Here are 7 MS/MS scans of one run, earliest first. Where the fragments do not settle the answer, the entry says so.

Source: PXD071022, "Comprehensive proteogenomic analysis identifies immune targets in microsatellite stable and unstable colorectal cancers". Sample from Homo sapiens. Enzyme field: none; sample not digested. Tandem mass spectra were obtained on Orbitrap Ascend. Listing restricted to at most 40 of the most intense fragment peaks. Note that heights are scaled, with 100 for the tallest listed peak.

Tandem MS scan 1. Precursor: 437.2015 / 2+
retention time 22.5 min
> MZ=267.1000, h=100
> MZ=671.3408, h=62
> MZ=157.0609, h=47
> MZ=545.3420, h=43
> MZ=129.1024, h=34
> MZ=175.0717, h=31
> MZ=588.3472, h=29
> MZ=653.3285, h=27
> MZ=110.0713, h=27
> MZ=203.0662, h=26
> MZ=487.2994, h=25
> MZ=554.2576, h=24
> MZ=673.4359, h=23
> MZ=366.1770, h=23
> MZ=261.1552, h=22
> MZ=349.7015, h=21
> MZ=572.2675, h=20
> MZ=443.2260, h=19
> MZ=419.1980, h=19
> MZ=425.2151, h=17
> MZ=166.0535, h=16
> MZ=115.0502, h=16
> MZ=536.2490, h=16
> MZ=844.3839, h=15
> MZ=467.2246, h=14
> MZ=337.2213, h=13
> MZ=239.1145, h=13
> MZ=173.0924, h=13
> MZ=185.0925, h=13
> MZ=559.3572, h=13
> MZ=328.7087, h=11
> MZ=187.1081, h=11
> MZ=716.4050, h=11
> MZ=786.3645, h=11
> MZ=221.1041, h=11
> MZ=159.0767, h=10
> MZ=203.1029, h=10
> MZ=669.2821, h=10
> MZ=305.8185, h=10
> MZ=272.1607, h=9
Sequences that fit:
1. SDVEHTSV: firm, 98%
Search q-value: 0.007
Taxon: Homo sapiens
Precursor neutral mass: 872.388 Da
Peak labels: y6 at 671.34, a2 at 175.07, y6-H2O at 653.33, H immonium at 110.07, b2 at 203.07, y5-H2O at 554.26, int. VEH at 366.18, y5 at 572.27, y4 at 443.23, y4-H2O at 425.22, int. VEHT at 467.22, y2-H2O at 187.11, y7 at 786.36, b6 at 669.28

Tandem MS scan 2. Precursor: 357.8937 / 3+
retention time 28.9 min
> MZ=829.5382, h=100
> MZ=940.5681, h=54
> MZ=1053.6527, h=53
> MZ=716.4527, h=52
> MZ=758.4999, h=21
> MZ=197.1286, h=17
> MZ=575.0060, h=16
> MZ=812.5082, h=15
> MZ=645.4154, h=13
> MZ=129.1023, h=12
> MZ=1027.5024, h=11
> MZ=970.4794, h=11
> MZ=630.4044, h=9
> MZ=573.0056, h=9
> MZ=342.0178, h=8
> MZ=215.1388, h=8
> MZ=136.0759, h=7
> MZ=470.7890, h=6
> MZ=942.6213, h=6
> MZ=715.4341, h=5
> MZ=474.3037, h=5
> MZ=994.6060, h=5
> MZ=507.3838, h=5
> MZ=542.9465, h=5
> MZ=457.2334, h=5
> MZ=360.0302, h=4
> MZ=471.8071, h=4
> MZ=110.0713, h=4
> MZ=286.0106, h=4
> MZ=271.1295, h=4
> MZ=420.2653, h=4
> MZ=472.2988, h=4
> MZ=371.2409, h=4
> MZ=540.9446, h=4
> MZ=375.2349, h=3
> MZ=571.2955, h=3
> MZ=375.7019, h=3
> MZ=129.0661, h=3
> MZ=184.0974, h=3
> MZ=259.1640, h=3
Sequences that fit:
1. ELAKRVSRL: firm, 99%
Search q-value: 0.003
Taxon: Homo sapiens
Precursor neutral mass: 1070.659 Da
Peak labels: y7 at 829.54, b8 at 940.57, y6 at 758.50, y7-NH3 at 812.51, y5 at 630.40, a2 at 215.14, b8++ at 470.79, y8 at 942.62, y4 at 474.30, y6-NH3++ at 371.24, y3 at 375.23

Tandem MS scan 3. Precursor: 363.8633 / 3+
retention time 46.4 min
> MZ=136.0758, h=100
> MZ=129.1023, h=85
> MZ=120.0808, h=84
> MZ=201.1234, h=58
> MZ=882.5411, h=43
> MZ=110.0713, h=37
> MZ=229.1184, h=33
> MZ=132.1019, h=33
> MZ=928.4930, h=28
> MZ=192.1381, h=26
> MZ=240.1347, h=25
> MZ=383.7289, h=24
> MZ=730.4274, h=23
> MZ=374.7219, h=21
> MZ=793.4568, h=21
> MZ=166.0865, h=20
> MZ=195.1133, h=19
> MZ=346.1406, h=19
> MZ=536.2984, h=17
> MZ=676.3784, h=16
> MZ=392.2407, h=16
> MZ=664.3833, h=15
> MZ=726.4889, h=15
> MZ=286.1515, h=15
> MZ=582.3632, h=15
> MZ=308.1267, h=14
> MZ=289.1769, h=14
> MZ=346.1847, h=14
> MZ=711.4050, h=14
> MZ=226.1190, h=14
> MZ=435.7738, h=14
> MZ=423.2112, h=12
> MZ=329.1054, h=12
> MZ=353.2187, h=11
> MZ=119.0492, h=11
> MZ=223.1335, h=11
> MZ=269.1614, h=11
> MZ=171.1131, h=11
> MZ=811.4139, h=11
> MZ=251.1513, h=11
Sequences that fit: unassigned
Precursor neutral mass: 1088.568 Da

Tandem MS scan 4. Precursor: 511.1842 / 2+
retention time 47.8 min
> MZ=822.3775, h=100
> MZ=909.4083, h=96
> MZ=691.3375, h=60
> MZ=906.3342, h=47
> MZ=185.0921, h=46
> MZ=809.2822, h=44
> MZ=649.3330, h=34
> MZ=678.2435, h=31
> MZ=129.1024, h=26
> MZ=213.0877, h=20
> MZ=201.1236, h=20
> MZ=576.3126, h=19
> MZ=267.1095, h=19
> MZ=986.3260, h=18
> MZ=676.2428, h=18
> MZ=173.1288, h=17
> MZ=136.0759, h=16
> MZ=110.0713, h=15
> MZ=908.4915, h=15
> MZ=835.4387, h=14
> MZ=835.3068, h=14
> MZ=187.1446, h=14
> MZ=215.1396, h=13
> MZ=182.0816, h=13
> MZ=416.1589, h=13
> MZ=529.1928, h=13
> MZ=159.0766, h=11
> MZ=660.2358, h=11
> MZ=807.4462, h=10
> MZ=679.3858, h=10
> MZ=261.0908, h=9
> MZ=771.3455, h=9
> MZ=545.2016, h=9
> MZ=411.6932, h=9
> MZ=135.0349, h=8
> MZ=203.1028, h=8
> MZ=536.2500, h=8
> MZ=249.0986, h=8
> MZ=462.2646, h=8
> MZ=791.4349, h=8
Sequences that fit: not identified
Precursor neutral mass: 1020.354 Da
Seems to contain ions of: LSMDNSRSL (2+), giving b2 at 201.12, y4 at 462.26, y5 at 576.31, y6 at 691.34, y7 at 822.38, y8 at 909.41

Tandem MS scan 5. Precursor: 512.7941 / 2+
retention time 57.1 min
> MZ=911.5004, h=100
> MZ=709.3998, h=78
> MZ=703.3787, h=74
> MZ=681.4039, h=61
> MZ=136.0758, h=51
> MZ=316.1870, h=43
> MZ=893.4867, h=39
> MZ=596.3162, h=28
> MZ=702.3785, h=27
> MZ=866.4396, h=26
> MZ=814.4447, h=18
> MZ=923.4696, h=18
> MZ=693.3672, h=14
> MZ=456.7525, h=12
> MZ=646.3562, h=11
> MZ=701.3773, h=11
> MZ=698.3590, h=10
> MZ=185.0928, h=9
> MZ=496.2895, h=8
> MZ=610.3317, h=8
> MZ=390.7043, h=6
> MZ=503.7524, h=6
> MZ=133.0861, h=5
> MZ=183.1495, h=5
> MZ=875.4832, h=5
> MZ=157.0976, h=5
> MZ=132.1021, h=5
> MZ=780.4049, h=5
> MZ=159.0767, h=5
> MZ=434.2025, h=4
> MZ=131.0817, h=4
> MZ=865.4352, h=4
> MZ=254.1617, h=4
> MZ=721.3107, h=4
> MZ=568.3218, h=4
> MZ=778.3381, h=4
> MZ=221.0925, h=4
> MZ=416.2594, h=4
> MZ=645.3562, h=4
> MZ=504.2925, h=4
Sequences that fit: unknown
Precursor neutral mass: 1023.574 Da

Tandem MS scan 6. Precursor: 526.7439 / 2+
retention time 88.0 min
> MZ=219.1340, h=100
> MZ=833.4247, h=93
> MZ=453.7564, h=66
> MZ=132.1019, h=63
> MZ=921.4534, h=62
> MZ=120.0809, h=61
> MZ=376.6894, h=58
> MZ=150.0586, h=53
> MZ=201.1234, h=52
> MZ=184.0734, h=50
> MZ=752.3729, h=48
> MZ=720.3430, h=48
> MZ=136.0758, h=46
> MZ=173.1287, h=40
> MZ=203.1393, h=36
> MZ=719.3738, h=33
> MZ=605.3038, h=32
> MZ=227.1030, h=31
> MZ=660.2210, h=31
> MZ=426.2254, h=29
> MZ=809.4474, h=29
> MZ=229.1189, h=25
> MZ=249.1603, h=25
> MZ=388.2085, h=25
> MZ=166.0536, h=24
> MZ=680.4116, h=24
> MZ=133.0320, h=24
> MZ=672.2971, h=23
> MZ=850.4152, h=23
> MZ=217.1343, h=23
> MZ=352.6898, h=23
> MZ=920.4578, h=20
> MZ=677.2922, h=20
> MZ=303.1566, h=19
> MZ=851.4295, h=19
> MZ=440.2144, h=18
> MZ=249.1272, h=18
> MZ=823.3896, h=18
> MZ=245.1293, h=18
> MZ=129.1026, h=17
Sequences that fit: unidentified
Precursor neutral mass: 1051.473 Da

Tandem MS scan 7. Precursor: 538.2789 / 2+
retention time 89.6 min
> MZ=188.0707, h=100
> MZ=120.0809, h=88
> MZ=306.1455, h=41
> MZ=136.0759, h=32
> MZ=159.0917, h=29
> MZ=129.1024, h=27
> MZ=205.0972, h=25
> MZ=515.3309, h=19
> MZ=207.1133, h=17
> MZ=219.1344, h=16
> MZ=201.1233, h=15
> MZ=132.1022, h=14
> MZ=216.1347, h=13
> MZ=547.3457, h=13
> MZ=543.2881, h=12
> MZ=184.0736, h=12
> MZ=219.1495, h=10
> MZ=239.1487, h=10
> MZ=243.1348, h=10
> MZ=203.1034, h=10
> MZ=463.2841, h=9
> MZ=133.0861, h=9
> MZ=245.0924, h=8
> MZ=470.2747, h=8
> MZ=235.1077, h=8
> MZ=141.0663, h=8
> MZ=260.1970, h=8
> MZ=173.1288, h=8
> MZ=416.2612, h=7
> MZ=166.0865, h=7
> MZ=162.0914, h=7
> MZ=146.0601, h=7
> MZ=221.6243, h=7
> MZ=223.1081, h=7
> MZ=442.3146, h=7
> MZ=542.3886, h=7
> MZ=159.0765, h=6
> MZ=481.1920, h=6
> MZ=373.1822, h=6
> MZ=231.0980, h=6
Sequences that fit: not identified
Precursor neutral mass: 1074.543 Da